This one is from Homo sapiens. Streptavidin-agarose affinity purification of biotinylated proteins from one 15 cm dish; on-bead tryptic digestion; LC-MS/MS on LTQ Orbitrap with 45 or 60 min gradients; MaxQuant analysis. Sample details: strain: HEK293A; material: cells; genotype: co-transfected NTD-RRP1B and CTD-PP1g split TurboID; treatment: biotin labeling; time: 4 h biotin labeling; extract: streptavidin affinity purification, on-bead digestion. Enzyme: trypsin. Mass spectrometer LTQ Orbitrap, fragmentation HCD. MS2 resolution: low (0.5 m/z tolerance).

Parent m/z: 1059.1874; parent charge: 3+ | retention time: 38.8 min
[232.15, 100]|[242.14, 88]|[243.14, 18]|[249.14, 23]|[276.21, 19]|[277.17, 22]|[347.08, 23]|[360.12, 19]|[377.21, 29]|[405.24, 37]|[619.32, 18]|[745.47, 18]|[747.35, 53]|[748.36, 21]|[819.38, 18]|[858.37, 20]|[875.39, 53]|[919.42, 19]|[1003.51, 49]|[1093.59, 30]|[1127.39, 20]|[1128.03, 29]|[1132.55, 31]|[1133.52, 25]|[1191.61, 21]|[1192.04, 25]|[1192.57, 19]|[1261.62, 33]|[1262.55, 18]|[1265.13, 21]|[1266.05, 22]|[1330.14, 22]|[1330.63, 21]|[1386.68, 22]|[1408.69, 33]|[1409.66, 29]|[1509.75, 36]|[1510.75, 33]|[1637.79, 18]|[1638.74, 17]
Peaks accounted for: y2+ at 232.15, b3+ at 242.14, y3+ at 347.08, a4+ at 377.21, b4+ at 405.24, a6+ at 619.32, y7+ at 747.35, y7+ M+1 at 748.36, y14++ at 819.38, y8-NH3+ at 858.37, y8+ at 875.39, y16++ at 919.42, y9+ at 1003.51, y20++ at 1128.03, y10+ at 1132.55, y10+ M+1 at 1133.52, y21++ at 1192.04, y11+ at 1261.62, y11+ M+1 at 1262.55, y22++ at 1265.13, y12+ at 1408.69, y13+ at 1509.75, y13+ M+1 at 1510.75, y14+ at 1637.79, y14+ M+1 at 1638.74
ID: GIAYIEFKTEADAEKTFEEKQGTEIDGR
Probability correct: 99%
Formula: C139H215N35O50; Error: +1.5 ppm; Share of listed intensity explained: 72%; From protein: Nucleolin (NCL, P19338); Species: Homo sapiens; Neutral mass: 3174.540 Da; Order not fixed by the main ion series: G1-A3, I5-E6, T9-D12, A13-E14, G22-I25, G27-R28